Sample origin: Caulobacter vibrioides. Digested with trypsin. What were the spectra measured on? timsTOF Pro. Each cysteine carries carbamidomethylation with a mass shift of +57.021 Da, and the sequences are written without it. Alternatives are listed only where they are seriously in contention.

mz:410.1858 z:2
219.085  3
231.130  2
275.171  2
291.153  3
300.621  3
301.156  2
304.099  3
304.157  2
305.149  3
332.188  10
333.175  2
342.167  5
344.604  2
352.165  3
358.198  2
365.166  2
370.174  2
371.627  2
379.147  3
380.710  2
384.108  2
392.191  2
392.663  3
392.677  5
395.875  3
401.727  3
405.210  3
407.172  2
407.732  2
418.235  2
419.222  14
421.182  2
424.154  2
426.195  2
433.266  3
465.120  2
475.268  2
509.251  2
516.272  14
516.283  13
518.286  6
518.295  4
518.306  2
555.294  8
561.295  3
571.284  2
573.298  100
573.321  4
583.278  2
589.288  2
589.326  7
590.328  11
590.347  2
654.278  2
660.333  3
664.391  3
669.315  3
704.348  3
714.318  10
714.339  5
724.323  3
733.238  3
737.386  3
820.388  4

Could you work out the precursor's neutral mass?
818.357 Da, which is the difference m/z − 1.00728 multiplied by 2.

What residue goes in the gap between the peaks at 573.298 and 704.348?
The difference is 131.050, which corresponds to methionine (M), residue mass 131.040.

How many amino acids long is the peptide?
Its length is 9 residues.

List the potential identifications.
DMGPSGAGK
Match probability: 0.99

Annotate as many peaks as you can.
573.298 [y7]; 419.222 [y5]; 516.283 [y6]; 332.188 [y4]; 555.294 [y7-H2O]; 704.348 [y8]; 304.099 [b3]; 275.171 [y3]; 370.174 [internal-PSGAG]

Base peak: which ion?
The peak at m/z 573.298 is y7: the last 7 residues (GPSGAGK), charge 1+.

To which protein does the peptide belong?
Large ribosomal subunit assembly factor BipA (bipA, A0A258DC31), residues 436 to 444 (not unique: other genes encoding it, 1).

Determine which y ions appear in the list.
y3, y4, y5, y6, y7 and y8.